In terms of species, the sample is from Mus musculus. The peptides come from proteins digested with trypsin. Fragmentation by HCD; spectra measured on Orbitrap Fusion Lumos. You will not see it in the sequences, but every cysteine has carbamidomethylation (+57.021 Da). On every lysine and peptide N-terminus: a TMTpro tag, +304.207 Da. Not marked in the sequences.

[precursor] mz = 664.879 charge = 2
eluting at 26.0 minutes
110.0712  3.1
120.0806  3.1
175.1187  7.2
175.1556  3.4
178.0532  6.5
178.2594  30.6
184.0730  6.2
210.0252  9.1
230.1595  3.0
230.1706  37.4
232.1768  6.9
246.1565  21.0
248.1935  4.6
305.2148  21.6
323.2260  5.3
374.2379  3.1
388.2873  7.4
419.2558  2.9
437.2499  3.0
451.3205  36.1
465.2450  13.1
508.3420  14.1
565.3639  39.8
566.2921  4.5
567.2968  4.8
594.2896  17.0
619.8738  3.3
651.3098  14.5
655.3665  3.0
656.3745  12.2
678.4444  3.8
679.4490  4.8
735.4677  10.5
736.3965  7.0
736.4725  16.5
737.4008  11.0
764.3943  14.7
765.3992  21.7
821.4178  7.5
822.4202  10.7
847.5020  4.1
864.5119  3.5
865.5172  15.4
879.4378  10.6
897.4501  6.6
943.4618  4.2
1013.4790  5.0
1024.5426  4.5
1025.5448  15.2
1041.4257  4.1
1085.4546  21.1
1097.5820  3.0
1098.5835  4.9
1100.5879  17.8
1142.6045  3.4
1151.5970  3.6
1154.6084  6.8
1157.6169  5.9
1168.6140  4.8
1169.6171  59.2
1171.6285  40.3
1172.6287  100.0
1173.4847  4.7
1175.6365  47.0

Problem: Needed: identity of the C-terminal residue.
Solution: Lysine, written K.

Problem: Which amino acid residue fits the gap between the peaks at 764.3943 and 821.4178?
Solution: The gap equals 57.0235 and corresponds to glycine (G), which has a residue mass of 57.0215.

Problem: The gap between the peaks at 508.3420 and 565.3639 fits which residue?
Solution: Delta = 57.0219; match: glycine (G) (residue mass 57.0215).

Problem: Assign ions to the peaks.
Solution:
  451.32 y1 +K
  508.34 y2 +G
  565.36 y3 +G
  678.44 y4 +I
  735.47 y5 +G
  864.51 y6 +E
  465.25 b1 +C
  594.29 b2 +E
  651.31 b3 +G
  764.39 b4 +I
  821.42 b5 +G
  437.25 a1
  566.29 a2
  736.40 a4
  305.21 intact tag

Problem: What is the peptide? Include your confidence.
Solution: CEGIGGK
Posterior probability: 99%
Competing matches: n/a